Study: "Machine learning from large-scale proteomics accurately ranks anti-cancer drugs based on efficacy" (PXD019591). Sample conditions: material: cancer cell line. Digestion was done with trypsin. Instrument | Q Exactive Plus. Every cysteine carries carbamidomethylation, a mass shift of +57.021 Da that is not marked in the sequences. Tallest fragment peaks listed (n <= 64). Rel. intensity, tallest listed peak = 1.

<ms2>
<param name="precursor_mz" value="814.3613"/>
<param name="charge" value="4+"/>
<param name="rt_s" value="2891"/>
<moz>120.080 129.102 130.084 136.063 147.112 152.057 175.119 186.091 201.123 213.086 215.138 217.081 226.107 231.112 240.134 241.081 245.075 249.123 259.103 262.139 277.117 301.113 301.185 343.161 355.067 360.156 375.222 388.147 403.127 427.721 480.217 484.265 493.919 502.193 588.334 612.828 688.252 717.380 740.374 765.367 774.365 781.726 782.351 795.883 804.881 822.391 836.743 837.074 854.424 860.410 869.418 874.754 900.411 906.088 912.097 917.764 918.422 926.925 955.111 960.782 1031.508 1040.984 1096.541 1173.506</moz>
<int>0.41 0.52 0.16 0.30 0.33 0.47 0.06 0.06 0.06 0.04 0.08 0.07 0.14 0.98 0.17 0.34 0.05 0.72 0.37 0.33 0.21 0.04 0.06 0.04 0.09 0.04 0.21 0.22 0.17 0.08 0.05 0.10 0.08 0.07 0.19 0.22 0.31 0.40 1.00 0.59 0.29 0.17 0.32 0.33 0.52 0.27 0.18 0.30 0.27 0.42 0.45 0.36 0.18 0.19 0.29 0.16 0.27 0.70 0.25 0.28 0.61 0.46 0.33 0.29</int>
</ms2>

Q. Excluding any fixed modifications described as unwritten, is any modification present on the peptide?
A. Yes, phosphorylation on S16.

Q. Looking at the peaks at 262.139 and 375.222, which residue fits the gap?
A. They sit 113.083 apart, and that matches leucine or isoleucine (L/I) (residue mass 113.084).

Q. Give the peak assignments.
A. Imm-F at 120.080 | y1-H2O at 129.102 | y1-NH3 at 130.084 | y1 at 147.112 | internal DE-CO at 217.081 | internal DE at 245.075 | a2 at 249.123 | b2-H2O at 259.103 | y2 at 262.139 | b2 at 277.117 | internal ENG at 301.113 | internal ENV at 343.161 | y3 at 375.222 | b3-H2O at 388.147 | y7(2+) at 427.721 | internal HENV at 480.217 | y8(2+) at 484.265 | y5 at 588.334 | y10(2+) at 612.828 | b6-H2O at 688.252 | y6 at 717.380 | y13-H3PO4(2+) at 740.374 | y14-H3PO4(2+) at 804.881 | y7 at 854.424 | y15(2+) at 918.422 | y16-H3PO4(2+) at 926.925 | y18-H3PO4(2+) at 1040.984 | b10-H2O at 1173.506

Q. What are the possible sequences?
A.
1) EFEENGLEKDLDEEGS(+79.97)EKELHENVLDK (confidence 99%)

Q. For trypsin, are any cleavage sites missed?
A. The enzyme failed to cut after K9 and K18, giving a count of 2.